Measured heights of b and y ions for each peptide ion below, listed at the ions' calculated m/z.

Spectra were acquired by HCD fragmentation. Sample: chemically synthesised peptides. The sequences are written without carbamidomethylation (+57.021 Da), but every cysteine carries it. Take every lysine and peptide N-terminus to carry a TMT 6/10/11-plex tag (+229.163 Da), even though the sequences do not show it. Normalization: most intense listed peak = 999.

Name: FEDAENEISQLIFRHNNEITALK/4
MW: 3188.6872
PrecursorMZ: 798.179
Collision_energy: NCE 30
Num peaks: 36
376.2757 341 y1
489.3598 390 y2
506.2812 49 b2
560.3969 390 y3
621.3082 171 b3
634.8616 49 y9^2
661.4446 999 y4
671.7196 49 y15^3
692.3453 219 b4
709.4143 49 y16^3
712.9122 97 y10^2
763.0483 146 b17^3
774.5287 268 y5
786.4464 292 y11^2
790.4428 49 y18^3
806.0626 853 b18^3
821.3879 414 b5
842.9885 560 y12^2
843.7572 341 b19^3
877.4398 122 b20^3
899.5305 366 y13^2
901.1188 97 b21^3
903.5712 73 y6
935.4308 268 b6
938.8135 24 b22^3
961.4965 97 b14^2
963.5598 268 y14^2
1007.0758 877 y15^2
1017.6142 49 y7
1030.0260 73 b15^2
1064.4734 707 b7
1128.1392 49 y17^2
1177.5575 146 b8
1208.5902 73 b18^2
1264.5895 73 b9
1392.6481 24 b10

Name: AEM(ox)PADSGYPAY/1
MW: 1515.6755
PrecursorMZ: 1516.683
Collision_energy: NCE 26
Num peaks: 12
301.2073 30 b1
350.1711 30 y3
430.2499 110 b2
577.2853 200 b3
745.3752 90 b5
860.4022 549 b6
947.4341 130 b7
1004.4556 170 b8
1087.4401 20 y10
1167.5189 999 b9
1264.5718 30 b10
1335.6089 160 b11

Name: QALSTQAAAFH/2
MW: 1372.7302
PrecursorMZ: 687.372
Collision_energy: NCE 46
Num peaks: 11
156.0768 999 y1
303.1452 110 y2
358.2288 300 b1
374.1823 20 y3
429.2659 450 b2
542.3500 290 b3
629.3820 180 b4
730.4297 80 b5
858.4882 100 b6
929.5254 60 b7
1000.5625 20 b8

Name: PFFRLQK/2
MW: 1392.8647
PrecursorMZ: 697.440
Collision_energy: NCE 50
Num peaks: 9
327.2230 70 b1
376.2757 999 y1
474.2914 629 b2
504.3343 160 y2
617.4184 130 y3
621.3598 340 b3
777.4609 110 b4
890.5450 100 b5
1018.6036 50 b6

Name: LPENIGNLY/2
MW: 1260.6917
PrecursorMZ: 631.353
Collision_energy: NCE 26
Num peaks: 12
182.0812 50 y1
295.1652 150 y2
343.2543 100 b1
409.2082 10 y3
569.3496 100 b3
579.3137 10 y5
683.3926 749 b4
796.4766 350 b5
853.4981 300 b6
919.4520 10 y8
967.5410 999 b7
1080.6251 70 b8

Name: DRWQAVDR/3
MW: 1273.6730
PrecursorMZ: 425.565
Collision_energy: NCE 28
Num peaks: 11
175.1190 563 y1
251.1528 77 b2^2
345.1971 51 b1
389.2143 77 y3
408.2217 26 b4^2
443.7403 26 b5^2
460.2514 128 y4
465.7488 51 y7^2
493.2745 51 b6^2
550.7880 999 b7^2
588.3100 26 y5

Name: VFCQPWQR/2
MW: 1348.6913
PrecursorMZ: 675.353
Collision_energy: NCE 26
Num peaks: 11
175.1190 559 y1
329.2386 749 b1
476.3070 230 b2
586.3096 330 y4
636.3377 170 b3
714.3682 70 y5
764.3962 919 b4
874.3988 210 y6
1021.4672 999 y7
1047.5283 260 b6
1175.5869 340 b7

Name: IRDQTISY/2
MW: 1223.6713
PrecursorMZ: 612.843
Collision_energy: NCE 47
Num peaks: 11
182.0812 999 y1
269.1132 415 y2
343.2543 454 b1
371.7241 350 b4^2
422.2479 260 b5^2
478.7899 78 b6^2
499.3554 143 b2
522.3060 52 b7^2
614.3823 792 b3
742.4409 117 b4
843.4886 156 b5

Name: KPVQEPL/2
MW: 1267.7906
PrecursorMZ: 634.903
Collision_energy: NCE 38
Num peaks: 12
132.1019 60 y1
229.1547 779 y2
358.1973 20 y3
456.3076 599 b4^2
520.8289 999 b5^2
569.3552 180 b6^2
587.4281 420 b1
682.3770 50 y6
684.4809 20 b2
783.5493 60 b3
911.6078 90 b4
1040.6505 130 b5

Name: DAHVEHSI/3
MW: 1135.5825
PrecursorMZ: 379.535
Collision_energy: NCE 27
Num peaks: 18
110.0706 999 imm. H
132.1019 200 y1
219.1339 360 y2
277.1502 340 b3^2
326.6844 110 b4^2
345.1971 450 b1
356.1928 140 y3
361.1850 70 y6^2
391.2057 210 b5^2
396.7036 120 y7^2
416.2343 579 b2
459.7352 719 b6^2
485.2354 90 y4
503.2512 410 b7^2
553.2932 480 b3
584.3038 150 y5
652.3616 270 b4
781.4042 579 b5